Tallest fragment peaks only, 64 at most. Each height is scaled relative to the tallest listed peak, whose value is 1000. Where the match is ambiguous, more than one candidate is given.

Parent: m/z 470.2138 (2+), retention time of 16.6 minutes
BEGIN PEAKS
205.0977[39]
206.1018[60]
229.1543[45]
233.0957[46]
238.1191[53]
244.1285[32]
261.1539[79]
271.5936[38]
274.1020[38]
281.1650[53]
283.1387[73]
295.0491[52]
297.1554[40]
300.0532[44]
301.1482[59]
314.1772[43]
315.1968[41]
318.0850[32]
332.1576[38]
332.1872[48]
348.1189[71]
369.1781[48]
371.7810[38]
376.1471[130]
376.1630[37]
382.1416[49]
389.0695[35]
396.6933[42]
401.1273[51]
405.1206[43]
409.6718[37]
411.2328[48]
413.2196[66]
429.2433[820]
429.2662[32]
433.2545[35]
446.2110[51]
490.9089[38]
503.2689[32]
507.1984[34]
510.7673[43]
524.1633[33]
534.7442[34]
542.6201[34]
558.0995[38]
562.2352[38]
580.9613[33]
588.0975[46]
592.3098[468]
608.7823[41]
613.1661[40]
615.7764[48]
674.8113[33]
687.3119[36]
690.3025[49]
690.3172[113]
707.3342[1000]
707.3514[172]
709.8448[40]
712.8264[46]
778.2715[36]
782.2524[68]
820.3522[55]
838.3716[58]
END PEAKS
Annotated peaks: 707.3342 y6, 429.2433 y4, 592.3098 y5, 376.1471 internal DYP, 261.1539 y2, 283.1387 internal PAN, 348.1189 b3, 838.3716 y7, 820.3522 y7-H2O, 690.3025 y6-NH3, 332.1872 y3, 411.2328 y4-H2O, 233.0957 b2, 205.0977 a2, 332.1576 internal YPA, 244.1285 y2-NH3
Potential peptides:
- TMDYPANK (prob. 0.99)
Modified residues: none
Theoretical neutral mass: 938.4168 Da
Precursor error: -4.0 ppm
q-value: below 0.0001

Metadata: The sample was taken from Caulobacter vibrioides NA1000. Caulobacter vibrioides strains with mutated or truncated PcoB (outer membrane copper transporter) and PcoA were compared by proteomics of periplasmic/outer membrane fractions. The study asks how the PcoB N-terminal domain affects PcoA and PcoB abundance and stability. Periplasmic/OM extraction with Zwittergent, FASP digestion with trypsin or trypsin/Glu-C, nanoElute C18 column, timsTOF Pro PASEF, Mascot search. Sample conditions: strain: NA1000; medium: PYE. The proteins underwent trypsin digestion. Note that the instrument was timsTOF Pro.